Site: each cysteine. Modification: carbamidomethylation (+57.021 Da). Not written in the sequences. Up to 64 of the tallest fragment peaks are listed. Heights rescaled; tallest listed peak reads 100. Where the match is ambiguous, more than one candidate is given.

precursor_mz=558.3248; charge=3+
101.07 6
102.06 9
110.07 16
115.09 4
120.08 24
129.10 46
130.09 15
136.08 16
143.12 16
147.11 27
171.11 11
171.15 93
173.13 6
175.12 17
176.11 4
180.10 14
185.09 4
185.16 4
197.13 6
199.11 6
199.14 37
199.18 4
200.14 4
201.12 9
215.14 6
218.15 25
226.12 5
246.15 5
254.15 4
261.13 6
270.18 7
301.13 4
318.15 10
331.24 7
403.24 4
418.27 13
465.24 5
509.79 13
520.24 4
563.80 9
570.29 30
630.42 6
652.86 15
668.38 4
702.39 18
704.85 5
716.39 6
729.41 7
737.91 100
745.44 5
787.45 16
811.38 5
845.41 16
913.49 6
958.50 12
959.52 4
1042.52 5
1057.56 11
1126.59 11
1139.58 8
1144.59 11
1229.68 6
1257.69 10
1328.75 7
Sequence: VVAVTRTNSDLVSLAK, probability 99%
Modified residues: none
Calculated monoisotopic mass: 1671.9519 Da
Matched intensity: 56%
Protein's organism: Mus musculus
Observed mass: 1671.953 Da
Order not fixed by the main ion series: T5-S9, L11-V12
Marked peaks: 147.11 is y1; 218.15 is y2; 331.24 is y3; 418.27 is y4; 630.42 is y6; 745.44 is y7; 652.86 is y12++; 702.39 is y13++; 737.91 is y14++; 787.45 is y15++; 199.14 is b2; 270.18 is b3; 129.10 is y1-H2O; 130.09 is y1-NH3; 200.14 is y2-H2O; 201.12 is y2-NH3; 729.41 is y14-NH3++; 171.15 is a2; 143.12 is int. VA-CO; 171.11 is int. VA

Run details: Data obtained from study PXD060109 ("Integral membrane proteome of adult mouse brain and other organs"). Derived from Mus musculus. Experimental condition: genotype: wild type; material: lung; extract: integral membrane fraction (carbonate-extracted); time: adult. Protease: trypsin.